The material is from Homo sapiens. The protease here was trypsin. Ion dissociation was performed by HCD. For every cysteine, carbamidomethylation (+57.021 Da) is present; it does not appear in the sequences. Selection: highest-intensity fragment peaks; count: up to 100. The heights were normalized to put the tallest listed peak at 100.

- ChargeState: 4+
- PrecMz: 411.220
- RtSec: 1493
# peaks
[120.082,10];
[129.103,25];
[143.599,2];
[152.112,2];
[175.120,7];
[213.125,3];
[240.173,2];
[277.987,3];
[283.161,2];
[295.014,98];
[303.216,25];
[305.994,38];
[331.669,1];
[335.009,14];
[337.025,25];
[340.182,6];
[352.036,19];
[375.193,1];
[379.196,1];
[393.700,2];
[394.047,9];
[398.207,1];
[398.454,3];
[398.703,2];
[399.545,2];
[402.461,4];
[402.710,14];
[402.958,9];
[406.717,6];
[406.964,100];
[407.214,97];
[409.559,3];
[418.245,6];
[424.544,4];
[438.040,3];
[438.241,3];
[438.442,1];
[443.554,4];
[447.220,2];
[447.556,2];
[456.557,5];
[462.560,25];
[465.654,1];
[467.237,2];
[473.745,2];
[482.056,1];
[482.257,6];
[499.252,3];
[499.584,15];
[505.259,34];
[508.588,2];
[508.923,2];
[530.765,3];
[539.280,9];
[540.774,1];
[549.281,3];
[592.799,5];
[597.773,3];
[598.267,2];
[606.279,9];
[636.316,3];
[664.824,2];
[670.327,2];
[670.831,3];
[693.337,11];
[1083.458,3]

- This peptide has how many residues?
  14 residues.

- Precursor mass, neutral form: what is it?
  1640.851 Da, which is the difference m/z − 1.00728 multiplied by 4.

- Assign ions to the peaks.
  - immonium F, 120.082
- b2++, 129.103
- y2-NH3++, 143.599
- y2++, 152.112
- y1, 175.120
- b2-NH3, 240.173
- y4++, 283.161
- y2, 303.216
- y5-NH3++, 331.669
- y5++, 340.182
- y13++++, 379.196
- prec-H2O++++, 406.717
- prec-NH3++++, 406.964
- prec-NH3++++ iso1, 407.214
- y3, 418.245
- y10+++, 424.544
- y11+++, 443.554
- b12+++, 447.220
- b12+++ iso1, 447.556
- y12+++, 462.560
- y7-NH3++, 467.237
- b9-NH3++, 473.745
- b9++, 482.257
- y13+++, 505.259
- b10-NH3++, 530.765
- b10++, 539.280
- y8-NH3++, 540.774
- y8++, 549.281
- y9++, 592.799
- y10++, 636.316
- y11++, 664.824
- b12++, 670.327
- b12++ iso1, 670.831
- y12++, 693.337

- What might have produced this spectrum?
    KKGGSSFRDNFDKR: firm